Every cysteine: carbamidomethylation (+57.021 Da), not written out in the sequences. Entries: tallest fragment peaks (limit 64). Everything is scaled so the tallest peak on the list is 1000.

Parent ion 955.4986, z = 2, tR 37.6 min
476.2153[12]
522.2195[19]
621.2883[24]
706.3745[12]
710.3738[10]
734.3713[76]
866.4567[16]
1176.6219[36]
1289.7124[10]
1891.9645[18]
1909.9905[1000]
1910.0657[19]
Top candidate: KYDDVLPNVGVSYELAK (90%)
Modifications: none
Elemental formula: C87H136N20O28
Precursor error: -0.3 ppm
Matched intensity: 96%
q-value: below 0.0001
Protein match: TonB-dependent receptor (CCNA_00210, A0A0H3C4Q2)
Protein positions: 548-564
Observed mass: 1908.983 Da
Ion assignments:
476.2153[12] [?]
522.2195[19] [b4]
621.2883[24] [b5]
706.3745[12] [a6]
710.3738[10] [y6]
734.3713[76] [b6]
866.4567[16] [y8]
1176.6219[36] [y11]
1289.7124[10] [y12]
1891.9645[18] [?]
1909.9905[1000] [prec]
1910.0657[19] [?]

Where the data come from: Sampled organism(s): Caulobacter vibrioides NA1000. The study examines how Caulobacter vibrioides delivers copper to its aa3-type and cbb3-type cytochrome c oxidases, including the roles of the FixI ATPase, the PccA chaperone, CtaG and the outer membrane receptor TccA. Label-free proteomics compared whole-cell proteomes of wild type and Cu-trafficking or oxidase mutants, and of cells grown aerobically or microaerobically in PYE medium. The sample: strain: NA1000; material: whole cells. The sample was digested using trypsin. Tandem mass spectra were obtained on timsTOF Pro.